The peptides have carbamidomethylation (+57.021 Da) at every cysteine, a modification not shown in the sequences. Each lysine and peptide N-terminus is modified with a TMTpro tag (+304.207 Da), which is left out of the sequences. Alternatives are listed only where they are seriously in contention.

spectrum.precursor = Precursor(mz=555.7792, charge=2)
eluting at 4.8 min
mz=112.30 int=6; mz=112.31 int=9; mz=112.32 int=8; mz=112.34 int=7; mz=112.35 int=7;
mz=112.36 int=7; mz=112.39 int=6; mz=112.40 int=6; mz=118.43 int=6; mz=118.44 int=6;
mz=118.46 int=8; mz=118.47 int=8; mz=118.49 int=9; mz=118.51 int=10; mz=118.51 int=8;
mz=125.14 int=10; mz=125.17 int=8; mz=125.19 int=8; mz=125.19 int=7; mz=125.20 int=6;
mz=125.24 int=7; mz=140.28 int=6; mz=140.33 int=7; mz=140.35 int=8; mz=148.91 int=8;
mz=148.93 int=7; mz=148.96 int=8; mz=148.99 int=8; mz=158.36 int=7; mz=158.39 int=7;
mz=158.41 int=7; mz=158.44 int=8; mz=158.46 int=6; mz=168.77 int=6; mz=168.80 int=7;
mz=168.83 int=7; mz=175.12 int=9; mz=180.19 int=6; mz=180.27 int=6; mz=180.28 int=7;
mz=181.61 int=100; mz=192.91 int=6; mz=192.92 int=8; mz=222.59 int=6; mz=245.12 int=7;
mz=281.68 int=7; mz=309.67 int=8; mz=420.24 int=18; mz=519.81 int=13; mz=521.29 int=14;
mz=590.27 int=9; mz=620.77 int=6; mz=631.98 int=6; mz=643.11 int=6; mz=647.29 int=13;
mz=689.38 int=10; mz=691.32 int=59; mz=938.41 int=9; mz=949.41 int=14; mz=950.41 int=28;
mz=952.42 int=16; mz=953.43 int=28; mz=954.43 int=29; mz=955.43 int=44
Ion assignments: y1 175.12, y2-17 245.12, b1 420.24, b2 521.29, y5 590.27, b4 689.38, y6 691.32
ID: DTPACSR (prob. 85%)
Elemental formula: C38[13C]7H76N12[15N]2O16S; Monoisotopic mass: 1109.5460 Da; Share of listed intensity explained: 17%; Bond coverage: 4 of 6; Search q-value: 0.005; Protein: Condensin-2 complex subunit D3 (NCAPD3, P42695); Protein's organism: Homo sapiens; Precursor neutral mass: 1109.544 Da

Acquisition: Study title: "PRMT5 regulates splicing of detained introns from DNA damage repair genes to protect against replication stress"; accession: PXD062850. The sample was prepared from Homo sapiens. Experimental condition: material: Merkel cell carcinoma cells. The proteins underwent trypsin digestion. MS/MS on Orbitrap Eclipse, fragmentation by HCD.